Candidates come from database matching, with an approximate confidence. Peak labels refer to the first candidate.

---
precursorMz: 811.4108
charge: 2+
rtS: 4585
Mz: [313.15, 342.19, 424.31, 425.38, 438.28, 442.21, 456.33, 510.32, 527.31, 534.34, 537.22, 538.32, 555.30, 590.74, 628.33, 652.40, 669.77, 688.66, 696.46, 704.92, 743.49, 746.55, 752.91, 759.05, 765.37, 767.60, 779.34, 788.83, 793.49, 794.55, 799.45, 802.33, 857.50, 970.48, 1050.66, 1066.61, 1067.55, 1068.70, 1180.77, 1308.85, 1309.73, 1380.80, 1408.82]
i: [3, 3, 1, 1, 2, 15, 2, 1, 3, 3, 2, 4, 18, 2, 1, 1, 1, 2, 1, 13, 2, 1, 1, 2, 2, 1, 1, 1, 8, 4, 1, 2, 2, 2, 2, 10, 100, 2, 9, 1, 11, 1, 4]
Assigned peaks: {"857.50": "y7", "970.48": "y8 +L", "1067.55": "y9 +P", "534.34": "y9^2+", "1180.77": "y10 +I", "1309.73": "y11 +E", "1408.82": "y12 +V", "704.92": "y12^2+", "313.15": "b3 +NVV", "442.21": "b4 +E", "555.30": "b5 +I", "538.32": "b5-NH3", "527.31": "a5", "1068.70": "y9 isotope"}
Potential peptides:
#1 NVVEIPLNDEEQSK(+8.01) (confident, 99%)
Modified residues: a heavy SILAC label on K14; Theoretical neutral mass: 1620.8086 Da; Mass error: -1.0 ppm; Explained intensity: 76%; Backbone bonds with an ion: 6 of 13; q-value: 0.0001; From protein: L-lactate dehydrogenase 1 (ldh1, A6QDL6); Residues: 285-298; Neutral mass: 1620.807 Da; Order not shown by the fragments: N1-V2, N8-K14

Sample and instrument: This one is from Staphylococcus aureus subsp. aureus str. Newman. Proteins were proteolysed with trypsin. The experiment used CID for fragmentation. The fragment scans are low resolution (about ±0.5 m/z).